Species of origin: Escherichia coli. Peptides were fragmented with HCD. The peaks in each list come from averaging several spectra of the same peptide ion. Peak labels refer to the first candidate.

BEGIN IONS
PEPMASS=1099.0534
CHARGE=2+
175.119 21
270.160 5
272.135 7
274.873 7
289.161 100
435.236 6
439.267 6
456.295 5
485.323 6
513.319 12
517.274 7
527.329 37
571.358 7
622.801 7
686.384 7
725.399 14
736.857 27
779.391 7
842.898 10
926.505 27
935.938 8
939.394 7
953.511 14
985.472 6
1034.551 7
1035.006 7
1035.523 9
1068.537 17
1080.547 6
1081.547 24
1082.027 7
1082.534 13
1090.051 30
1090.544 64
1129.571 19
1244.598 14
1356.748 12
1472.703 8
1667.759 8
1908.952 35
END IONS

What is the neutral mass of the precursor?
With 1.00728 as the proton mass, (m/z − 1.00728) × 2 = 2196.092 Da.

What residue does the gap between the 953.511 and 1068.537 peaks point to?
Gap 115.026: aspartate (D), residue mass 115.027.

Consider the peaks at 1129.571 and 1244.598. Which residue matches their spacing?
The peaks are 115.027 apart, matching aspartate (D) with residue mass 115.027.

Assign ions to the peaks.
289.161  y(2)
1090.544  parent-NH3 2+
1908.952  b(16)
1090.051  parent-H2O 2+
736.857  y(12) 2+
175.119  y(1)
1129.571  y(9)
1068.537  b(9)
1244.598  y(10)
953.511  b(8)
725.399  b(6)
513.319  b(4)
842.898  y(14) 2+
1035.523  y(17) 2+ isotope
935.938  y(15) 2+
1667.759  y(14)-NH3
1472.703  y(12)
272.135  y(2)-NH3
517.274  y(4)
622.801  y(10) 2+
1035.006  y(17) 2+
985.472  y(16) 2+
485.323  a(4)

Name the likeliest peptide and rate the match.
KVVWPDLDDAQRQELDNR (99%)

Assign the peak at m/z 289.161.
m/z 289.161 corresponds to y(2), i.e. the last 2 residues (NR), charge 1+.

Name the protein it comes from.
Peptidase B (pepB, P37095), residues 86 to 103.